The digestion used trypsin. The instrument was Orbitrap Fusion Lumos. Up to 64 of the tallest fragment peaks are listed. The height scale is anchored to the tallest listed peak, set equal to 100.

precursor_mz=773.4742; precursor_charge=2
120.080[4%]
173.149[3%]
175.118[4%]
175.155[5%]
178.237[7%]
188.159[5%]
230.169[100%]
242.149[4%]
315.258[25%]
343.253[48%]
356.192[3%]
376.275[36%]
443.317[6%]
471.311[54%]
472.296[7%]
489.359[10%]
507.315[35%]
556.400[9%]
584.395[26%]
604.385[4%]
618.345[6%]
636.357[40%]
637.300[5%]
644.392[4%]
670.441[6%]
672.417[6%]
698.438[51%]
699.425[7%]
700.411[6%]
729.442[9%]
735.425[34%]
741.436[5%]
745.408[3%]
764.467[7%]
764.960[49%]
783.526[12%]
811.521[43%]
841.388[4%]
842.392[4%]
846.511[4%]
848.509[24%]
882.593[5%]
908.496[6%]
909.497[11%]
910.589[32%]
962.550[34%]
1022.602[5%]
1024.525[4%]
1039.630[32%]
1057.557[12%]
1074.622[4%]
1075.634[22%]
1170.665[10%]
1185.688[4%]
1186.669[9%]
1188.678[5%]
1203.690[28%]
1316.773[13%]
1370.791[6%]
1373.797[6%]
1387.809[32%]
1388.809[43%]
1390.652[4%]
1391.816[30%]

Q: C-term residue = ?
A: K, that is, lysine.

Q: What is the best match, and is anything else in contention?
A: [TMT6plex]-LQLNLVEMK[TMT6plex]
Match probability: 0.99
Alternatives: none found

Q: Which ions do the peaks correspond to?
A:
230.17 → tag ion
242.15 → internal QL
315.26 → a1
343.25 → b1
356.19 → internal QLN
376.28 → y1
443.32 → a2
471.31 → b2
507.32 → y2
556.40 → a3
584.40 → b3
618.35 → y3-H2O
636.36 → y3
670.44 → a4
698.44 → b4
735.43 → y4
764.47 → prec-H2O++
764.96 → prec-NH3++
783.53 → a5
811.52 → b5
848.51 → y5
882.59 → a6
910.59 → b6
962.55 → y6
1022.60 → b7-NH3
1039.63 → b7
1075.63 → y7
1170.67 → b8
1185.69 → y8-H2O
1186.67 → y8-NH3
1203.69 → y8

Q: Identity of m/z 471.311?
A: The ion b2 accounts for m/z 471.311: the first 2 residues (LQ), charge 1+.